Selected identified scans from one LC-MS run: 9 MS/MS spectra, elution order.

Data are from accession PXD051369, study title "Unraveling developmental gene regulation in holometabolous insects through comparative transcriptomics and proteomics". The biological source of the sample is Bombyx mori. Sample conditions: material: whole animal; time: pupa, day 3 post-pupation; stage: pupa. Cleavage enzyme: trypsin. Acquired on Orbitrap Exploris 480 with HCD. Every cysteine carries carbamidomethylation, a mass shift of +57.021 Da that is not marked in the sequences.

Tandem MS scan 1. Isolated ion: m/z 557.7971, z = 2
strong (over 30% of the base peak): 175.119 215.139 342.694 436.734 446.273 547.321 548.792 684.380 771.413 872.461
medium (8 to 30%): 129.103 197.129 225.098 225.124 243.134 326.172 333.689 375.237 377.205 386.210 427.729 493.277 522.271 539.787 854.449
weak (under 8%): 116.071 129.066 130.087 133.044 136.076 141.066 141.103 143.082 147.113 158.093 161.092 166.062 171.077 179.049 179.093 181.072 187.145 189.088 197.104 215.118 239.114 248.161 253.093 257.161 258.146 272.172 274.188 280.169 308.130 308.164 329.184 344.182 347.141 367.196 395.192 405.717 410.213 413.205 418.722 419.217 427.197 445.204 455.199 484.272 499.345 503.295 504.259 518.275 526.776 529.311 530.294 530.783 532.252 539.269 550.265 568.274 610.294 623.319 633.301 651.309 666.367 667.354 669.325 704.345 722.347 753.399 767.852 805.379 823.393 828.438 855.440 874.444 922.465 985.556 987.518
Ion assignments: 175.119: y1 +R; 274.188: y2 +V; 375.237: y3 +T; 446.273: y4 +A; 547.321: y5 +T; 684.380: y6 +H; 342.694: y6 2+; 771.413: y7 +S; 386.210: y7 2+; 872.461: y8 +T; 436.734: y8 2+; 493.277: y9 2+ +L; 243.134: b2 +EL; 344.182: b3 +T; 568.274: b5 +SH; 669.325: b6 +T; 158.093: y1-NH3; 257.161: y2-NH3; 529.311: y5-H2O; 530.294: y5-NH3; 666.367: y6-H2O; 667.354: y6-NH3; 333.689: y6-H2O 2+; 753.399: y7-H2O; 377.205: y7-H2O 2+; 854.449: y8-H2O; 855.440: y8-NH3; 427.729: y8-H2O 2+; 484.272: y9-H2O 2+; 225.124: b2-H2O; 326.172: b3-H2O; 413.205: b4-H2O; 550.265: b5-H2O; 651.309: b6-H2O; 722.347: b7-H2O; 823.393: b8-H2O; 922.465: b9-H2O; 215.139: a2; 548.792: parent-H2O 2+; 161.092: internal-TS-CO; 171.077: internal-TS-H2O; 189.088: internal-TS; 197.104: internal-SH-CO; 225.098: internal-SH; 239.114: internal-HT; 427.197: internal-TSHT
Proposed sequence: ELTSHTATVR, probability 99%
Monoisotopic mass: 1113.5778 Da

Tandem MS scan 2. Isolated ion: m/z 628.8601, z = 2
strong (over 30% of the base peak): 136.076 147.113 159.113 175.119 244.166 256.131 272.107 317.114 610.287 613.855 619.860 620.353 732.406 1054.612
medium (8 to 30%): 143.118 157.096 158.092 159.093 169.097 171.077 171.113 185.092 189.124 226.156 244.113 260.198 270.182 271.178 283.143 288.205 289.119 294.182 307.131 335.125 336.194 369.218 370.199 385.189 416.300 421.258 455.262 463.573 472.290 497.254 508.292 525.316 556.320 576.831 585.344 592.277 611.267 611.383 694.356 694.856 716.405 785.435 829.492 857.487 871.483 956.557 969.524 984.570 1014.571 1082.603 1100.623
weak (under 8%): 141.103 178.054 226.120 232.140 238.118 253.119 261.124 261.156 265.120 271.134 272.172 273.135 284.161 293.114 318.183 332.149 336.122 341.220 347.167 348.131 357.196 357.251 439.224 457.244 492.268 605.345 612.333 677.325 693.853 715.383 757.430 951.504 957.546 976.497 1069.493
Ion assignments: 175.119: y1 +R; 288.205: y2 +L; 472.290: y4 +PS; 318.183: y5 2+ +Y; 732.406: y6 +P; 585.344: y10 2+; 185.092: b2 +SP; 256.131: b3 +A; 369.218: b4 +L; 525.316: b5 +R; 785.435: b7 +PY; 969.524: b9 +PS; 1082.603: b10 +L; 158.092: y1-NH3; 271.178: y2-NH3; 455.262: y4-NH3; 715.383: y6-NH3; 871.483: y7-NH3; 984.570: y8-NH3; 1054.612: y9-H2O; 576.831: y10-NH3 2+; 238.118: b3-H2O; 508.292: b5-NH3; 605.345: b6-NH3; 951.504: b9-H2O; 157.096: a2; 341.220: a4; 619.860: parent-H2O 2+; 620.353: parent-NH3 2+; 136.076: imm(Y)
Proposed sequence: SPALRPYPSLR, probability 99%
Monoisotopic mass: 1255.7037 Da
Probably co-isolated: FPGQLNADLRK (2+, m/z 629.85): 147.113: y1; 416.300: y3; 716.405: y6; 829.492: y7; 957.546: y8; 1014.571: y9

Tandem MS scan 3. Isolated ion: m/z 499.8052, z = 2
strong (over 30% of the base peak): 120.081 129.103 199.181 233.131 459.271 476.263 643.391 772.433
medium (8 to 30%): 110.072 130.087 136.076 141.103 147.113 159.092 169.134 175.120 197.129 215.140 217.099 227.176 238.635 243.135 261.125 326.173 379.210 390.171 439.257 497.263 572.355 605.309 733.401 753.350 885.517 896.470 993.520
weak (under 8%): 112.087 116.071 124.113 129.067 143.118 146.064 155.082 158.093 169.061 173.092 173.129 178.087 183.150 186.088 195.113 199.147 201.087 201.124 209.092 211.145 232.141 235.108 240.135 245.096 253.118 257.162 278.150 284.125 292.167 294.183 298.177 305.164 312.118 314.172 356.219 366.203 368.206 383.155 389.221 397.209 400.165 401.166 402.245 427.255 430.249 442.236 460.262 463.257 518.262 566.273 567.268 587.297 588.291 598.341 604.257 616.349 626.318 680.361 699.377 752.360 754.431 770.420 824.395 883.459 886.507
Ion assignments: 175.120: y1 +R; 402.245: y4 +GAV; 459.271: y5 +G; 572.355: y6 +L; 643.391: y7 +A; 772.433: y8 +E; 885.517: y9 +L; 227.176: b2 +LL; 356.219: b3 +E; 427.255: b4 +A; 158.093: y1-NH3; 257.162: y2-NH3; 199.181: a2; 186.088: internal-GGA; 314.172: internal-LEA; 112.087: imm(R-NH3)
Proposed sequence: LLEALGGAVR, probability 99%
Monoisotopic mass: 997.5920 Da
Probably co-isolated: M[Oxidation]IELPYKEPGFR (3+, m/z 499.26): 261.125: b2; 379.210: y3; 390.171: b3; 476.263: y4; 605.309: y5; 733.401: y6; 896.470: y7; 993.520: y8

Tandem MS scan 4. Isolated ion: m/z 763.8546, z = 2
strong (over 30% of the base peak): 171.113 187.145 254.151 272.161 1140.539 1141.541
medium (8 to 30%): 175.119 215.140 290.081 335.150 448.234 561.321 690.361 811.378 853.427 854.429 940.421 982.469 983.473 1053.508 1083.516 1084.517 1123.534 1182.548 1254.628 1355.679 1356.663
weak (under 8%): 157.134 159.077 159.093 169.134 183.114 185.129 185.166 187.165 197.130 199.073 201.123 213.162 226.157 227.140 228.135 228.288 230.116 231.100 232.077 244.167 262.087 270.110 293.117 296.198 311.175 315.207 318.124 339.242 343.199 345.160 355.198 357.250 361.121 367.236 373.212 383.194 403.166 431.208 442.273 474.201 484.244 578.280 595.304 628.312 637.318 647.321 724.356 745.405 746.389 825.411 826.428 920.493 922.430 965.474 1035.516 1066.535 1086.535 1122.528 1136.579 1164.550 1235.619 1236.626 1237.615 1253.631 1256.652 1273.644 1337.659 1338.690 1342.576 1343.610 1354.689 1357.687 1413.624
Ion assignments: 175.119: y1 +R; 335.150: y2 +C; 448.234: y3 +L; 595.304: y4 +F; 811.378: y6 +SE; 940.421: y7 +E; 1053.508: y8 +I; 1182.548: y9 +E; 1342.576: y10 +C; 1413.624: y11 +A; 185.129: b2 +LA; 345.160: b3 +C; 474.201: b4 +E; 318.124: y2-NH3; 431.208: y3-NH3; 578.280: y4-NH3; 157.134: a2
Proposed sequence: LACEIESEFLCR, probability 99%
Monoisotopic mass: 1525.6905 Da
Probably co-isolated: AVTLGTEYELICR (2+, m/z 762.89): 171.113: b2; 272.161: b3; 561.321: y4; 690.361: y5; 853.427: y6; 982.469: y7; 1083.516: y8; 1140.539: y9; 1253.631: y10

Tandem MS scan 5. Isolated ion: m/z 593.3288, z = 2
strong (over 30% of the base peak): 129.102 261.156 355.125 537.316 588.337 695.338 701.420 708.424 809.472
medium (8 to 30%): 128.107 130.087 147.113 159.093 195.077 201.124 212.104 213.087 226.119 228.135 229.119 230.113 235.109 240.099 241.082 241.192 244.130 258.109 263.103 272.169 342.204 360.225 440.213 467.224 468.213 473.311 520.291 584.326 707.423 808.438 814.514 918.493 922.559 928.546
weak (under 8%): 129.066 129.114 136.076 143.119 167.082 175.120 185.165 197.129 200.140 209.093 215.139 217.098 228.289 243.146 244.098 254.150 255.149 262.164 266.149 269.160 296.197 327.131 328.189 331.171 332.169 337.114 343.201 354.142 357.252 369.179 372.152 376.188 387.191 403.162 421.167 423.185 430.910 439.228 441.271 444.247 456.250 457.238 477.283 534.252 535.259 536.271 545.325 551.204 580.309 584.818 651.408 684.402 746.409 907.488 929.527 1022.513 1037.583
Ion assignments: 147.113: y1 +K; 261.156: y2 +N; 360.225: y3 +V; 473.311: y4 +L; 588.337: y5 +D; 701.420: y6 +L; 928.546: y8 +NL; 258.109: b2 +QE; 372.152: b3 +N; 129.102: y1-H2O; 130.087: y1-NH3; 243.146: y2-H2O; 244.130: y2-NH3; 343.201: y3-NH3; 520.291: y9-H2O 2+; 240.099: b2-H2O; 241.082: b2-NH3; 354.142: b3-H2O; 355.125: b3-NH3; 467.224: b4-H2O; 468.213: b4-NH3; 580.309: b5-H2O; 695.338: b6-H2O; 907.488: b8-H2O; 1022.513: b9-NH3; 230.113: a2; 584.326: parent-H2O 2+; 584.818: parent-NH3 2+; 200.140: internal-NL-CO; 201.124: internal-LD-CO; 228.135: internal-NL; 229.119: internal-LD; 328.189: internal-DLV; 342.204: internal-LLD; 441.271: internal-LDLV
Proposed sequence: QENLLDLVNK, probability 99%
Monoisotopic mass: 1184.6401 Da

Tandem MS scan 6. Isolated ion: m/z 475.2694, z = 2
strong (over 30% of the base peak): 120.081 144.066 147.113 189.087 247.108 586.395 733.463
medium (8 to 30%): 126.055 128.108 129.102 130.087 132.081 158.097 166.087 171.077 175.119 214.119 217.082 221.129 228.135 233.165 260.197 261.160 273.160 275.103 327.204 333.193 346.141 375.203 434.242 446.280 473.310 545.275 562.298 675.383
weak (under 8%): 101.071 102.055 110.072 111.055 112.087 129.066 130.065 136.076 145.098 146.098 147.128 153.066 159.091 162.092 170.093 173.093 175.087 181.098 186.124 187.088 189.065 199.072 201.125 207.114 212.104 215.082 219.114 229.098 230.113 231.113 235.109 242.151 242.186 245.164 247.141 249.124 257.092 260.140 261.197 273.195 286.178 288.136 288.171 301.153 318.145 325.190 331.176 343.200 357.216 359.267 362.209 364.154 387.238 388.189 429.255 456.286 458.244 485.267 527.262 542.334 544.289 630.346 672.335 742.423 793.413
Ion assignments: 147.113: y1 +K; 260.197: y2 +I; 359.267: y3 +V; 473.310: y4 +N; 586.395: y5 +L; 733.463: y6 +F; 217.082: b2 +DT; 364.154: b3 +F; 129.102: y1-H2O; 130.087: y1-NH3; 242.186: y2-H2O; 456.286: y4-NH3; 199.072: b2-H2O; 346.141: b3-H2O; 672.335: b6-H2O; 189.087: a2; 327.204: internal-LNV; 362.209: internal-TFL; 375.203: internal-FLN; 120.081: imm(F)
Proposed sequence: DTFLNVIK, probability 90%
Monoisotopic mass: 948.5280 Da

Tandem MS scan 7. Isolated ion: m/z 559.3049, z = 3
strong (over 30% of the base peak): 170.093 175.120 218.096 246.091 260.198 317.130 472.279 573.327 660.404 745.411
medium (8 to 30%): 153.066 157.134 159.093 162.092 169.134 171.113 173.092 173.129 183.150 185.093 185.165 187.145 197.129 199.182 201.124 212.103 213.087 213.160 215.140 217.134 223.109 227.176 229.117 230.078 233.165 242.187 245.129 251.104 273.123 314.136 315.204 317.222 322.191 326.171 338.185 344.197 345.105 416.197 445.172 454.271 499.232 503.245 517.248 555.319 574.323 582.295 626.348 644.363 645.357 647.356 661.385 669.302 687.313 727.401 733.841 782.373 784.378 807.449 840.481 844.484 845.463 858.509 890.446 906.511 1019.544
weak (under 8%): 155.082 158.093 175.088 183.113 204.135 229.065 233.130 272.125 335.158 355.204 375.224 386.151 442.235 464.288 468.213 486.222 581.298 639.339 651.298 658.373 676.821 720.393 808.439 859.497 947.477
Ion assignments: 260.198: y2 +LK; 375.224: y3 +D; 472.279: y4 +P; 573.327: y5 +T; 644.363: y6 +A; 745.411: y7 +T; 246.091: b2 +NM; 317.130: b3 +A; 416.197: b4 +V; 517.248: b5 +T; 242.187: y2-H2O; 454.271: y4-H2O; 555.319: y5-H2O; 626.348: y6-H2O; 727.401: y7-H2O; 840.481: y8-H2O; 229.065: b2-NH3; 499.232: b5-H2O; 687.313: b7-H2O; 218.096: a2; 314.136: internal-TPD; 326.171: internal-PDL
Proposed sequence: NMAVTTSLITATPDLK, probability 99%
Monoisotopic mass: 1674.8862 Da

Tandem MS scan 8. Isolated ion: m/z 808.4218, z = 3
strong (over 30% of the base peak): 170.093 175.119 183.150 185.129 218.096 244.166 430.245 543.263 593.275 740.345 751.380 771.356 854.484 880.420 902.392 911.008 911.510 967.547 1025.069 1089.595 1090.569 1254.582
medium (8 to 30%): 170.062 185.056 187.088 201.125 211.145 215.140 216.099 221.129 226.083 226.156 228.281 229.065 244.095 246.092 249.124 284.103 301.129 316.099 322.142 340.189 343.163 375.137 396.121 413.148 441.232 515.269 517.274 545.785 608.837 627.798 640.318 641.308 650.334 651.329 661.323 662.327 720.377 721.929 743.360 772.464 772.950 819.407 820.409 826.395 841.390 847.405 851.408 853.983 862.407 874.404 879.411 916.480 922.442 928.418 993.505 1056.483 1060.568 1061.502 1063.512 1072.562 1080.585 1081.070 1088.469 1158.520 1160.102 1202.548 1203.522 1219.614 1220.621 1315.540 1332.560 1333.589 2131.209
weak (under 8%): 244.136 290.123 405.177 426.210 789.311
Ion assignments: 175.119: y1 +R; 517.274: y5; 1060.568: y10; 608.837: y11 2+ +R; 721.929: y13 2+ +II; 772.464: y14 2+ +T; 853.983: y15 2+ +Y; 911.008: y16 2+ +N; 967.547: y17 2+ +L; 1025.069: y18 2+ +D; 1089.595: y19 2+ +E; 246.092: b2 +NM; 375.137: b3 +E; 662.327: y6-H2O; 1080.585: y19-H2O 2+; 1081.070: y19-NH3 2+; 229.065: b2-NH3; 218.096: a2; 343.163: internal-DLN; 854.484: y15 2+ 13C; 911.510: y16 2+ 13C
Proposed sequence: NMEDLNYTIIRPAIVYGIGDR, probability 99%
Monoisotopic mass: 2422.2315 Da

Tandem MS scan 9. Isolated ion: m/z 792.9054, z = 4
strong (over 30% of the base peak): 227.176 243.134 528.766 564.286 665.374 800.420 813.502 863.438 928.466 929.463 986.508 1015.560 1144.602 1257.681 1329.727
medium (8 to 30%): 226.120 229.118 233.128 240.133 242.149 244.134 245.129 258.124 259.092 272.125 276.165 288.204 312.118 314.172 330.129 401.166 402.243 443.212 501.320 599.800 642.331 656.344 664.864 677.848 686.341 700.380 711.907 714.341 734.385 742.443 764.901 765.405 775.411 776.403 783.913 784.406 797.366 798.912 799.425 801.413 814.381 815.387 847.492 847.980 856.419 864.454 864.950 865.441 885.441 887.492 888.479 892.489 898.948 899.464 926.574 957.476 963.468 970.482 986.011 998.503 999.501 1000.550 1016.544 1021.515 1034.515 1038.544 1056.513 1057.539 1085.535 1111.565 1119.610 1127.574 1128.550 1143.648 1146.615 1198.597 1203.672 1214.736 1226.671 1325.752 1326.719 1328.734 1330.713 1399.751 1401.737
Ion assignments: 288.204: y2 +LR; 887.492: y7; 1015.560: y8 +Q; 1144.602: y9 +E; 1257.681: y10 +L; 1328.734: y11 +A; 664.864: y11 2+; 1399.751: y12 +A; 700.380: y12 2+; 764.901: y13 2+ +E; 800.420: y14 2+ +A; 864.950: y15 2+ +E; 929.463: y16 2+ +E; 986.011: y17 2+ +L; 1021.515: y18 2+ +A; 243.134: b2 +LE; 314.172: b3 +A; 443.212: b4 +E; 686.341: b6 +KD; 815.387: b7 +E; 928.466: b8 +L; 1056.513: b9 +Q; 528.766: b9 2+; 1127.574: b10 +A; 564.286: b10 2+; 1198.597: b11 +A; 599.800: b11 2+; 656.344: b12 2+ +L; 885.441: b16 2+; 856.419: y15-NH3 2+; 797.366: b7-H2O; 272.125: internal-AEA; 312.118: internal-EAE-H2O; 330.129: internal-EAE; 401.166: internal-EAEA; 765.405: y13 2+ 13C; 986.508: y17 2+ 13C; 1329.727: y11 13C
Proposed sequence: LEAEKDELQAALEEAEAALEQEENKVLR, probability 99%
Monoisotopic mass: 3167.5834 Da